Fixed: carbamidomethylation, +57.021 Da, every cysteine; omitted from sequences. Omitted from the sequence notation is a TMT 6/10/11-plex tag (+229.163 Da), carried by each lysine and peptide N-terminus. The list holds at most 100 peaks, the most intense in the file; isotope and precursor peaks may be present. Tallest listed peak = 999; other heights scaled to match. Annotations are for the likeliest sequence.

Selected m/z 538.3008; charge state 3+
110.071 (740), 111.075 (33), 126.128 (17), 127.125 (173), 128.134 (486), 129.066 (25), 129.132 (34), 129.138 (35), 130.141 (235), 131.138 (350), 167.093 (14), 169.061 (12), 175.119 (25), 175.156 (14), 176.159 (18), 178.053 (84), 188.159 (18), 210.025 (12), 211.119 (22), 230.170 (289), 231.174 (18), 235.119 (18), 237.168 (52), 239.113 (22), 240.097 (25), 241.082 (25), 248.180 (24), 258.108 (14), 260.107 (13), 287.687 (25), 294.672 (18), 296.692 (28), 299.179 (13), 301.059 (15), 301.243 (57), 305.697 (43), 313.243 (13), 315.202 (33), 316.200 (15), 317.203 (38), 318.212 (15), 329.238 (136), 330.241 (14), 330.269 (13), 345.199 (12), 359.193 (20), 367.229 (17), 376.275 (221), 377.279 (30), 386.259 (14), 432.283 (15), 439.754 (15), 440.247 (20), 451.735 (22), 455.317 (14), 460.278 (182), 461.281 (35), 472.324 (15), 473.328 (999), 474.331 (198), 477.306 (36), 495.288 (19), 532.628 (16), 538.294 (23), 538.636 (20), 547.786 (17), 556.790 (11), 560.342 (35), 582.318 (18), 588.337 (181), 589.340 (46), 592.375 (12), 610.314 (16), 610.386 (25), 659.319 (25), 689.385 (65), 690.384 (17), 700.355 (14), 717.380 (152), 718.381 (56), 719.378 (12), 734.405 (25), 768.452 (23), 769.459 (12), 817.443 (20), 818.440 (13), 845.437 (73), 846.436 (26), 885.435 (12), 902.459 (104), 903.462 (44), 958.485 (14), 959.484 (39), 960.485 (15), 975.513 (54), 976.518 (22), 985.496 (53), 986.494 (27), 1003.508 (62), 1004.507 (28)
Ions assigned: {"376.275": "y(1)", "473.328": "y(2)", "237.168": "y(2)++", "610.386": "y(3)", "305.697": "y(3)++", "768.452": "y(5)", "329.238": "b(1)", "460.278": "b(2)", "588.337": "b(3)", "717.380": "b(4)", "845.437": "b(5)", "902.459": "b(6)", "1003.508": "b(7)", "455.317": "y(2)-H2O", "592.375": "y(3)-H2O", "439.754": "y(6)-H2O++", "440.247": "y(6)-NH3++", "700.355": "b(4)-NH3", "885.435": "b(6)-NH3", "985.496": "b(7)-H2O", "301.243": "a(1)", "432.283": "a(2)", "560.342": "a(3)", "689.385": "a(4)", "817.443": "a(5)", "975.513": "a(7)", "532.628": "precursor-NH3+++", "211.119": "internal-TH-CO", "235.119": "internal-HP", "239.113": "internal-TH", "240.097": "internal-QE-H2O", "258.108": "internal-QE", "260.107": "internal-MQ", "110.071": "Imm-H", "230.170": "intact tag", "126.128": "reporter", "127.125": "reporter", "128.134": "reporter", "129.132": "reporter", "129.138": "reporter", "130.141": "reporter", "131.138": "reporter", "111.075": "Imm-H isotope", "231.174": "intact tag isotope", "330.241": "b(1) isotope", "377.279": "y(1) isotope", "461.281": "b(2) isotope", "474.331": "y(2) isotope", "589.340": "b(3) isotope", "690.384": "a(4) isotope", "718.381": "b(4) isotope", "769.459": "y(5) isotope", "818.440": "a(5) isotope", "846.436": "b(5) isotope", "903.462": "b(6) isotope", "976.518": "a(7) isotope", "986.494": "b(7)-H2O isotope", "1004.507": "b(7) isotope"}
Top candidate: VMQEQGTHPK
Conf.: 99%
PTMs: only the fixed ones | Formula: C64[13C]8H119N17[15N]2O20S | Calculated monoisotopic mass: 1611.8809 Da | Explained intensity: 87% | Backbone bonds with an ion: 9 of 9 | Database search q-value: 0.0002 | Neutral mass: 1611.881 Da

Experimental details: The digestion used trypsin.